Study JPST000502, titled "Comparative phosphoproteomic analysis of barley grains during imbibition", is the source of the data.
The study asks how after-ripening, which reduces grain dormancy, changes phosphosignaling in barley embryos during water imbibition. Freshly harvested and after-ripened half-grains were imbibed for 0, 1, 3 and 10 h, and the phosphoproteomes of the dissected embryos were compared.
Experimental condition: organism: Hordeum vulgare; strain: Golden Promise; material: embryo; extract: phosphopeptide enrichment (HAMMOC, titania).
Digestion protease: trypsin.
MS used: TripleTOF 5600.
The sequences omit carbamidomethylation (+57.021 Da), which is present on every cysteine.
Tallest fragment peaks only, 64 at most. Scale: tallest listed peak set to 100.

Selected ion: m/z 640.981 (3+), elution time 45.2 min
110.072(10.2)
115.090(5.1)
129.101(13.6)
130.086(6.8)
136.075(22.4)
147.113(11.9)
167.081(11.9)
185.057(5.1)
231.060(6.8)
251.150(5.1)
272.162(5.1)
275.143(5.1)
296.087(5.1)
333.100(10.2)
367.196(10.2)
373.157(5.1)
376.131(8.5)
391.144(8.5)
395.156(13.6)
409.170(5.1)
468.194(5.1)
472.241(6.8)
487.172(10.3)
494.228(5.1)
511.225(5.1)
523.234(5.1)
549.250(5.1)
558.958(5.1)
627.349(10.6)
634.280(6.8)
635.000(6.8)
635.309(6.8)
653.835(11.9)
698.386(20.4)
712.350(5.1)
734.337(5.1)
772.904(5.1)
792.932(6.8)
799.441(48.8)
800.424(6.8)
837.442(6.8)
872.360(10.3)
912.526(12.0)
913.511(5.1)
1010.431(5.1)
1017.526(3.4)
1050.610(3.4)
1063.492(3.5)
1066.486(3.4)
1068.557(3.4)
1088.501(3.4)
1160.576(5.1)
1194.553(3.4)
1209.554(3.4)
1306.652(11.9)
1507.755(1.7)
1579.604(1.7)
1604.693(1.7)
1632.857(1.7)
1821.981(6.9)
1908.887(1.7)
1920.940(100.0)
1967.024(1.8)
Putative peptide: DDQQKPCHLTAFLGYK (very high)
PTMs: only the fixed ones
Elemental formula: C85H129N23O26S
Monoisotopic mass: 1919.9200 Da
Explained intensity: 42%
Backbone bonds with an ion: 10 of 15
Measured neutral mass: 1919.921 Da
Order not shown by the fragments: P6-C7, F12-L13, G14-Y15
Fragment annotation: 110.07 = Imm-H, 129.10 = y1-H2O+, 130.09 = y1-NH3+, 136.08 = Imm-Y, 147.11 = y1+, 231.06 = b2+, 367.20 = y3+, 487.17 = b4+, 627.35 = y5+, 635.31 = precursor-NH3+++, 653.84 = y11++, 698.39 = y6+, 772.90 = y13-H2O++, 799.44 = y7+, 837.44 = y14-NH3++, 872.36 = b7+, 912.53 = y8+, 1306.65 = y11+